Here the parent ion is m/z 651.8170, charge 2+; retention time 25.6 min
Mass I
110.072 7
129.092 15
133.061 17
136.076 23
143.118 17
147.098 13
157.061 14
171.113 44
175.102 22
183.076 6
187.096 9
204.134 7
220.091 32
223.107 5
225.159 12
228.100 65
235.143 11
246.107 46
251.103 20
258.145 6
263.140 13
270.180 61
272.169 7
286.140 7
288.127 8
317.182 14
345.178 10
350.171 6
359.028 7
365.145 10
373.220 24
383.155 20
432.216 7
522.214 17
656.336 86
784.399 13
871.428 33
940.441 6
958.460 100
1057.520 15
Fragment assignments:
y2	272.169
y3	373.220
y6	656.336
y7	784.399
y8	871.428
y9	958.460
y10	1057.520
b3	246.107
b4	345.178
b5	432.216
y9-H2O	940.441
b2-H2O	157.061
b3-H2O	228.100
a4	317.182
int(AV-CO)	143.118
int(AV)	171.113
int(SAV)	258.145
Proposed sequence: SSAVSSQPADTPR (99%)
Calculated mass: 1301.6212 Da | Matched intensity: 59% | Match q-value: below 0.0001 | Protein match: Protein FAM210A (FAM210A, Q5ZML6) | Residues: 64-76 | Organism: Gallus gallus | Measured neutral mass: 1301.619 Da | Order taken from the database: S1-A3, P8-D10, P12-R13

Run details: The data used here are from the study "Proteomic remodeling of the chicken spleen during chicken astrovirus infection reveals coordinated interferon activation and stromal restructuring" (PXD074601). Sampled organism(s): Gallus gallus. Conditions of this sample: strain: specific-pathogen-free White Leghorn; material: spleen; time: 4 days post-infection. The proteins were cleaved with trypsin. The measurements were made on Q Exactive.